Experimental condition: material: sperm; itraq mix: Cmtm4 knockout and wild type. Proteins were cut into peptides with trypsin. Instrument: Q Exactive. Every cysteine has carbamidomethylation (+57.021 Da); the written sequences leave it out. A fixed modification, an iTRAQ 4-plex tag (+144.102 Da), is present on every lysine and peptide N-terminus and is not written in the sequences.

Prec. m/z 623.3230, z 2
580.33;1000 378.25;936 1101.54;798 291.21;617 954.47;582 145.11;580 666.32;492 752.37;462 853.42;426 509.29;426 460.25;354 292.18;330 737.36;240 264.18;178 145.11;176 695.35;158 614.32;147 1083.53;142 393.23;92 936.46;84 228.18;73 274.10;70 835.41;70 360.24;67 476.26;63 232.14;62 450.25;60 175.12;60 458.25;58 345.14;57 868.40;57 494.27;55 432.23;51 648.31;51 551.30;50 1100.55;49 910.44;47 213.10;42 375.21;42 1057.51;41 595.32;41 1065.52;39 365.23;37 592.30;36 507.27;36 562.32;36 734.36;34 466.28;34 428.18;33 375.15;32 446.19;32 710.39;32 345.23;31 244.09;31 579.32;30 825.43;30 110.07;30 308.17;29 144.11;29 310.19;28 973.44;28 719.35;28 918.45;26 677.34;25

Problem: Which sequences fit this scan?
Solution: FTTGDAMSK [near certain]

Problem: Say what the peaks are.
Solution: 145.11 tag ion | 244.09 internal-GDA | 264.18 a1 | 274.10 internal-TGD | 291.21 y1 | 292.18 b1 | 345.14 internal-TGDA | 360.24 y2-H2O | 365.23 a2 | 375.15 internal-TTGD | 375.21 b2-H2O | 378.25 y2 | 393.23 b2 | 466.28 a3 | 476.26 b3-H2O | 494.27 b3 | 509.29 y3 | 551.30 b4 | 562.32 y4-H2O | 580.33 y4 | 614.32 precursor-H2O++ | 648.31 b5-H2O | 666.32 b5 | 677.34 y5-H2O | 695.35 y5 | 719.35 b6-H2O | 734.36 y6-H2O | 737.36 b6 | 752.37 y6 | 835.41 y7-H2O | 853.42 y7 | 868.40 b7 | 936.46 y8-H2O | 954.47 y8